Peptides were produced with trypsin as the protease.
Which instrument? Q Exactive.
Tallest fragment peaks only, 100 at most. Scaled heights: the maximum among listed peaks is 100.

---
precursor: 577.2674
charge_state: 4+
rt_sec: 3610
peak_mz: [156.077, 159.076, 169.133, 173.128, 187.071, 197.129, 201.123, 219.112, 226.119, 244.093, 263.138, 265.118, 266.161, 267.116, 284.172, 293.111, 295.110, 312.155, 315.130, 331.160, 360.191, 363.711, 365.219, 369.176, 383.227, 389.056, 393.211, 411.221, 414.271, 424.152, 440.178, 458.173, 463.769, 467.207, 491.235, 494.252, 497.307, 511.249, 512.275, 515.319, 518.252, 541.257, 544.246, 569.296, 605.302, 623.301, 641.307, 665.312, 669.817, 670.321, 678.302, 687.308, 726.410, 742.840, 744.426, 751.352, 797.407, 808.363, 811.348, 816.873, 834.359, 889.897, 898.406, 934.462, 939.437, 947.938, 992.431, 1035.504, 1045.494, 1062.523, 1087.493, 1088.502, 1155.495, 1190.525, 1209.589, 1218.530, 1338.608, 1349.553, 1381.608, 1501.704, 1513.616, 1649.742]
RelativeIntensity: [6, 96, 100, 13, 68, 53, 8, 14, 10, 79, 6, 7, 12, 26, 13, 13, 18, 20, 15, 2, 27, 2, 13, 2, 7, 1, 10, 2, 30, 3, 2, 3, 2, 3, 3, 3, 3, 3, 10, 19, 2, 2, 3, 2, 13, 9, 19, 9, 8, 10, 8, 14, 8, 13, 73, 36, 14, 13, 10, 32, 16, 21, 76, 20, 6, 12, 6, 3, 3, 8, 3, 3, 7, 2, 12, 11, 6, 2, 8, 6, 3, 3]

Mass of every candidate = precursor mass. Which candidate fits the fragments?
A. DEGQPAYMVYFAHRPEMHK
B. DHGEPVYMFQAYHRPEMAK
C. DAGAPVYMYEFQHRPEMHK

Answer C: DAGAPVYMYEFQHRPEMHK.

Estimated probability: 99%
Annotation: a2 = 159.076 | internal-PV-CO = 169.133 | b2 = 187.071 | internal-PV = 197.129 | internal-GAP = 226.119 | b3 = 244.093 | internal-VY = 263.138 | internal-YE-CO = 265.118 | y2-H2O = 266.161 | internal-YM-CO = 267.116 | y2 = 284.172 | internal-YE = 293.111 | internal-YM = 295.110 | y7³⁺ = 312.155 | b4 = 315.130 | internal-PVY = 360.191 | internal-MYE = 424.152 | internal-YEF = 440.178 | internal-YMY = 458.173 | internal-PVYM = 491.235 | b6 = 511.249 | internal-FQHR = 569.296 | y9²⁺ = 605.302 | y5-H2O = 623.301 | y5 = 641.307 | y10²⁺ = 669.817 | y10²⁺ iso1 = 670.321 | y11-NH3²⁺ = 742.840 | y11²⁺ = 751.352 | y6 = 797.407 | y12-NH3²⁺ = 808.363 | y12²⁺ = 816.873 | y13-NH3²⁺ = 889.897 | y13²⁺ = 898.406 | y7 = 934.462 | y14-NH3²⁺ = 939.437 | y14²⁺ = 947.938 | y8-NH3 = 1045.494 | y8 = 1062.523 | y18-NH3²⁺ = 1087.493 | y9 = 1209.589 | y11 = 1501.704